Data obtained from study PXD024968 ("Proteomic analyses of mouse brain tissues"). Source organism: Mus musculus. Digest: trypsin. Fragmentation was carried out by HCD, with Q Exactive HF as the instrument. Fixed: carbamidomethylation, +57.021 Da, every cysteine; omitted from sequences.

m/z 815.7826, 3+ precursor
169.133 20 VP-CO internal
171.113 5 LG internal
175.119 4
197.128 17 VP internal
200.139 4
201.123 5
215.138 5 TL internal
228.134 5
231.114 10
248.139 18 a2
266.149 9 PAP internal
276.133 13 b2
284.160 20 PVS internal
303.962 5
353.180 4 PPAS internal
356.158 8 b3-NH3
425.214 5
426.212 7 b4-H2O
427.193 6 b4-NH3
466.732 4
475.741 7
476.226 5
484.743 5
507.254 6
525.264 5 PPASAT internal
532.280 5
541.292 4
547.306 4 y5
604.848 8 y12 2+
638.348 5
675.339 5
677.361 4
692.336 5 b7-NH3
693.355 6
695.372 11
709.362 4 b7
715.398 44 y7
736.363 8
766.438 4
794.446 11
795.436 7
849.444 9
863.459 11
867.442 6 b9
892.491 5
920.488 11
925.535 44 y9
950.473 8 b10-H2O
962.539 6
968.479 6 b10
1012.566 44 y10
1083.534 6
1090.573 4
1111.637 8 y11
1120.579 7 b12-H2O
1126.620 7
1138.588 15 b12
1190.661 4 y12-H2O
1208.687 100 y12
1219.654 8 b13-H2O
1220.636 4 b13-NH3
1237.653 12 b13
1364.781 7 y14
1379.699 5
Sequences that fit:
- QFPAPPASATLGVPVSPLPATEGLK 99%
Modifications: none
Elemental formula: C113H181N27O33
Theoretical neutral mass: 2444.3315 Da
Precursor error: -2.3 ppm
Matched intensity: 71%
Taxon: Mus musculus
Neutral mass: 2444.326 Da
Stretches of unproven order: Q1-F2, P3-A7, S8-A9, P17-L18, P19-A20, T21-K25